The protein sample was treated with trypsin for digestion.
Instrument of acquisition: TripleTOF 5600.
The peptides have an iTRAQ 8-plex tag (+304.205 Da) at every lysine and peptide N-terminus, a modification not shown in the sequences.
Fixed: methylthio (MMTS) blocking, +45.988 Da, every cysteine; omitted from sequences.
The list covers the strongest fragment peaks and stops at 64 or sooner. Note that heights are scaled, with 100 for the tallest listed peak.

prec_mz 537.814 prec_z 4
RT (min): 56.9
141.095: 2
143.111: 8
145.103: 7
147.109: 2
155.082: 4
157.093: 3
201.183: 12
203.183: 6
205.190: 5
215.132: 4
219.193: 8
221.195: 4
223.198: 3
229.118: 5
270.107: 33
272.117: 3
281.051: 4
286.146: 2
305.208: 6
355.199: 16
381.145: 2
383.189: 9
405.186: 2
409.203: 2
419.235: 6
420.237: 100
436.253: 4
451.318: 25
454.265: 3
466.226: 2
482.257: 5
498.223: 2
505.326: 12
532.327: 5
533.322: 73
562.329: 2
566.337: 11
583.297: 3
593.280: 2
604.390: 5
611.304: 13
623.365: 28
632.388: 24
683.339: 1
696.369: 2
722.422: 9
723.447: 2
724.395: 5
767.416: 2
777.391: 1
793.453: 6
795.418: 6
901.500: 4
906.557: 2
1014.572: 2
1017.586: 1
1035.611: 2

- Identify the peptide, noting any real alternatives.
  DIVPGDIVEIAVGDK
Probability: 99%

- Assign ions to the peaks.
  155.082 int. PG, 229.118 int. DI, 270.107 int. PGD, 383.189 int. PGDI, 420.237 b1, 451.318 y1, 482.257 int. PGDIV, 505.326 a2, 533.322 b2, 566.337 y2, 604.390 a3, 611.304 int. PGDIVE, 623.365 y3, 632.388 b3, 722.422 y4, 901.500 b6, 906.557 y6, 1014.572 b7, 1017.586 y7-H2O, 1035.611 y7